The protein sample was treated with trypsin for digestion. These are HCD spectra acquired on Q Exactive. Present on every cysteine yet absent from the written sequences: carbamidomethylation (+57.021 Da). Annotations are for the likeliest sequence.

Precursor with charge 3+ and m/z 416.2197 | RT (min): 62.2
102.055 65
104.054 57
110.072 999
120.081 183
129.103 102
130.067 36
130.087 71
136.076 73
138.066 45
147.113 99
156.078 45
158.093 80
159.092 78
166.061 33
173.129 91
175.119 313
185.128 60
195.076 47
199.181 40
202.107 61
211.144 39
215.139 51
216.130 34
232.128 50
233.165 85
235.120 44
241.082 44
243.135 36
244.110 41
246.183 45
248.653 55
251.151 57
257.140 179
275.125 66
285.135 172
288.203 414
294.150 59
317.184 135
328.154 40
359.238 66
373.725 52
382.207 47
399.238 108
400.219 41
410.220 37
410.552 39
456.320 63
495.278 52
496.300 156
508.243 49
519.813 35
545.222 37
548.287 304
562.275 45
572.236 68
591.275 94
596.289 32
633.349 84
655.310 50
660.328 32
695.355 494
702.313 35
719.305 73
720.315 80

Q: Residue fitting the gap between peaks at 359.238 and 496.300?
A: With a residue mass of 137.059, histidine (H) matches the gap of 137.062.

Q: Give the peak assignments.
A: 175.119 y1 +R, 359.238 y3 +LA, 496.300 y4 +H, 248.653 y4 2+, 317.184 y5 2+ +H, 373.725 y6 2+ +I, 495.278 y8 2+ +GW, 158.093 y1-NH3, 241.082 b2-NH3, 596.289 b5-H2O, 410.220 precursor-H2O 3+, 102.055 Imm-E, 110.072 Imm-H, 159.092 Imm-W, 410.552 precursor-H2O 3+ 13C

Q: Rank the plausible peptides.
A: QEGWIHHLAR
Certainty: 99%

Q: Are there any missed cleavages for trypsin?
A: The peptide contains none.